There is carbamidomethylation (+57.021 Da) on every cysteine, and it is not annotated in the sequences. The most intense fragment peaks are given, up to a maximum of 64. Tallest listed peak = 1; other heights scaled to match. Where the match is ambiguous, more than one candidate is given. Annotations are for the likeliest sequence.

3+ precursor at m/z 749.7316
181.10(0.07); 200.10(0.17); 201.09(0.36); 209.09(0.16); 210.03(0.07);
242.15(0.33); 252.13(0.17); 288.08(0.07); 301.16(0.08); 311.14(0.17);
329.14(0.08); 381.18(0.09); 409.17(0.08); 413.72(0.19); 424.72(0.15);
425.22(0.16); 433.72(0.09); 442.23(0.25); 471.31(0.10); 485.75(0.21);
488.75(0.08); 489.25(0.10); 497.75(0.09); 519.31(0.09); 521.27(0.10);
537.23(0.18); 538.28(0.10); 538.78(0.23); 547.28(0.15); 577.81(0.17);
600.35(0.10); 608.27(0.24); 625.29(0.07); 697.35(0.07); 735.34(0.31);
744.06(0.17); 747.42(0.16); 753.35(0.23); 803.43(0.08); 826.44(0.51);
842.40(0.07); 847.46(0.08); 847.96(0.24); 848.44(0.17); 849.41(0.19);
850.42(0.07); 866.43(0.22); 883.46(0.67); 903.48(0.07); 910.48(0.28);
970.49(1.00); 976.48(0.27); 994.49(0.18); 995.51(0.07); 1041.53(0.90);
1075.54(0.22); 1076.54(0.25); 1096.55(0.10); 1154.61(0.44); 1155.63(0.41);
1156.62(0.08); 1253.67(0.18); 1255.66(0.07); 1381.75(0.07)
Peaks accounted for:
  200.10 int. QA
  201.09 int. AE
  209.09 b2-NH3
  242.15 int. QL
  311.14 int. AEQ-H2O
  329.14 int. AEQ
  409.17 b4-NH3
  413.72 y7++
  433.72 y8-NH3++
  442.23 y8++
  471.31 y4
  485.75 y9++
  521.27 y10++
  537.23 b5-NH3
  577.81 y11++
  600.35 y5
  608.27 b6-NH3
  625.29 b6
  735.34 b7-H2O
  744.06 precursor-NH3+++
  753.35 b7
  803.43 y15-NH3++
  826.44 y7
  847.46 y16++
  849.41 b8-NH3
  866.43 b8
  883.46 y8
  970.49 y9
  976.48 b9-H2O
  994.49 b9
  1041.53 y10
  1075.54 b10-H2O
  1076.54 b10-NH3
  1154.61 y11
  1253.67 y12
  1381.75 y13
Best match: QPAEQAQLQVLASGPEEARPK
How sure: very high
Next best: -
Formula: C96H159N29O33
Calculated mass: 2246.1655 Da
Mass error: +3.3 ppm
Explained intensity: 72%
Source protein: 3-hydroxyisobutyrate dehydrogenase (RAM_13780, A0A9R0U7Y8)

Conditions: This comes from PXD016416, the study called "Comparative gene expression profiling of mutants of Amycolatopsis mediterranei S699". The sample was prepared from Amycolatopsis mediterranei S699. Proteins were digested with trypsin. Instrument | Q Exactive.